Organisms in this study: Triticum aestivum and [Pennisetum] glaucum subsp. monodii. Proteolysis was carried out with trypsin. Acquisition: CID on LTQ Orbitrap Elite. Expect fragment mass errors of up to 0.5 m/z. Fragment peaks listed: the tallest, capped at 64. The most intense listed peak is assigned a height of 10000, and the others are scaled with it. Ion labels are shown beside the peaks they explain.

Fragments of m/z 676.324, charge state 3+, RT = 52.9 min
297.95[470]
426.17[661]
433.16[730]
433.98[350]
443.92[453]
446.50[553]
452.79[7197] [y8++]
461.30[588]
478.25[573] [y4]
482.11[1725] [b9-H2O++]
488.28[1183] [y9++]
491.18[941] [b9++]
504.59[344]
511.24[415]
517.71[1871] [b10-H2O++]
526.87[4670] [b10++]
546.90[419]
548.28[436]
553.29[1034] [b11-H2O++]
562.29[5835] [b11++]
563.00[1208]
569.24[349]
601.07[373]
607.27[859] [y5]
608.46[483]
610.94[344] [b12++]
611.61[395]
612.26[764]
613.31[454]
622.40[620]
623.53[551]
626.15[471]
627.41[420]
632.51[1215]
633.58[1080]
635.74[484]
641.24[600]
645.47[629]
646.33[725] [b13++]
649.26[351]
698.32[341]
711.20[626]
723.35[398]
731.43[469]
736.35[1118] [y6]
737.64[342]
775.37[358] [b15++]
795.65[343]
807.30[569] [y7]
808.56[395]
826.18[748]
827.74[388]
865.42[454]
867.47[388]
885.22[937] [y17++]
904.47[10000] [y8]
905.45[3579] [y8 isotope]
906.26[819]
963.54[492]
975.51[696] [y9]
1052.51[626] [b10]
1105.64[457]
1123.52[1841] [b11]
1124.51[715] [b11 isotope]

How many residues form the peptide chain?
19 residues.

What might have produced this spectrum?
EEPKAEPEAAAPAEETTTR, very strong, 99%

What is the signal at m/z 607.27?
m/z 607.27 is labelled y5, which refers to the last 5 residues (ETTTR), charge 1+.